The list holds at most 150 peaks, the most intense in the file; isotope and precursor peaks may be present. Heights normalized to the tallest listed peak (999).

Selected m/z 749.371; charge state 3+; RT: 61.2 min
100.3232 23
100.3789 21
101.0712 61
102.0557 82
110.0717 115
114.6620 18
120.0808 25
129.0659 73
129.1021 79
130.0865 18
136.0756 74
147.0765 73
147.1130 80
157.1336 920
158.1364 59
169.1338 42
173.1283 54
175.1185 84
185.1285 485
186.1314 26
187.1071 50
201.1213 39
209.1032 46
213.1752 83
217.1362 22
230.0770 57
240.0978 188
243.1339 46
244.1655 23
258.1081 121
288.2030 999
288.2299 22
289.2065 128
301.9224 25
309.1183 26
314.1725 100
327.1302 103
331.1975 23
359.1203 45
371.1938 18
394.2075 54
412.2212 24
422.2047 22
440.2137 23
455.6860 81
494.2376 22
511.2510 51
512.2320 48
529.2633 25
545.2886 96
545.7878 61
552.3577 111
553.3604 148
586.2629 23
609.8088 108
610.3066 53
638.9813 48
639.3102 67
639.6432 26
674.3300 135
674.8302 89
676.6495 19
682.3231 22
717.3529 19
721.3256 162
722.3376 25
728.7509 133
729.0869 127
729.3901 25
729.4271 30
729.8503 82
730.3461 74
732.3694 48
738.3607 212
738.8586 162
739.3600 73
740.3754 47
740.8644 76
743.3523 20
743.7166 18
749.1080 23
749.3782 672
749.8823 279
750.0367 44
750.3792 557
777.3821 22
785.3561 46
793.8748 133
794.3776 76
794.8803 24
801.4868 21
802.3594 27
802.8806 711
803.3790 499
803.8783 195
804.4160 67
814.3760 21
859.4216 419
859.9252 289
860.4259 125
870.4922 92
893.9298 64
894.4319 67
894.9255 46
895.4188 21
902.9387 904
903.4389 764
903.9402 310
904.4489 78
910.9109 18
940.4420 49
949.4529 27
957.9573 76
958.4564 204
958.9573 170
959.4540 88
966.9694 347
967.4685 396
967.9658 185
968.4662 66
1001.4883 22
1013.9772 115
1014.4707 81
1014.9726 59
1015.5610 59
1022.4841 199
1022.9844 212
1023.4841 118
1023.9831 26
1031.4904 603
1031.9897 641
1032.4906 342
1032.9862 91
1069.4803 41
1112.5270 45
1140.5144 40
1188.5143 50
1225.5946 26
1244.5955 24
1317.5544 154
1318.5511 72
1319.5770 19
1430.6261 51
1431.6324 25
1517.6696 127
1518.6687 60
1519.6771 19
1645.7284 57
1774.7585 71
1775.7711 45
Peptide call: AIEQSIEQEEGLN(+0.98)RSSADLR [85%]
Modifications: deamidation on N13; Chemical formula: C91H152N28O38; Theoretical neutral mass: 2245.0822 Da; Bond coverage: 11 of 19; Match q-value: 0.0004; Residues whose order the peaks leave open: A1-I2, G11-D18
Peaks accounted for: 288.2030: y2 | 157.1336: a2 | 902.9387: y16++ | 903.4389: y16++ M+1 | 802.8806: y14++ | 1031.9897: y18++ M+1 | 1031.4904: y18++ | 803.3790: y14++ M+1 | 185.1285: b2 | 859.4216: y15++ | 967.4685: y17++ M+1 | 966.9694: y17++ | 1032.4906: y18++ M+2 | 903.9402: y16++ M+2 | 859.9252: y15++ M+1 | 738.3607: y13++ | 1022.9844: y18-H2O++ M+1 | 958.4564: y17-NH3++ | 1022.4841: y18-H2O++ | 803.8783: y14++ M+2 | 240.0978: internal EQ-H2O | 967.9658: y17++ M+2 | 958.9573: y17-NH3++ M+1 | 738.8586: y13++ M+1 | 674.3300: y12++ | 793.8748: y14-H2O++ | 289.2065: y2 M+1 | 860.4259: y15++ M+2 | 258.1081: internal EQ | 1023.4841: y18-H2O++ M+2 | 609.8088: y11++ | 314.1725: b3 | 545.2886: y10++ | 1032.9862: y18++ M+3 | 674.8302: y12++ M+1 | 959.4540: y17-NH3++ M+2 | 175.1185: y1 | 102.0557: immonium E | 729.8503: y13-NH3++ | 904.4489: y16++ M+3 | 957.9573: y17-H2O++ | 794.3776: y14-H2O++ M+1 | 730.3461: y13-NH3++ M+1 | 739.3600: y13++ M+2 | 894.4319: y16-H2O++ M+1 | 968.4662: y17++ M+3 | 893.9298: y16-H2O++ | 101.0712: immonium Q | 545.7878: y10++ M+1 | 158.1364: a2 M+1 | 394.2075: y7-NH3++ | 610.3066: y11++ M+1 | 511.2510: b5-H2O | 512.2320: b5-NH3 | 894.9255: y16-H2O++ M+2 | 243.1339: internal IE | 1140.5144: b10-NH3 | 186.1314: b2 M+1 | 1023.9831: y18-H2O++ M+3 | 529.2633: b5 | 794.8803: y14-H2O++ M+2 | 371.1938: internal IEQ

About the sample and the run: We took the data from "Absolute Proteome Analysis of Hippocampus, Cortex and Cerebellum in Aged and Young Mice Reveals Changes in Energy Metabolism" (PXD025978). In terms of species, the sample is from Mus musculus. Sample conditions: strain: C57BL/10J; extract: SDS lysate, MED FASP LysC and trypsin digest. The peptides result from digestion with trypsin. Precursors were fragmented using HCD; instrument: Q Exactive HF.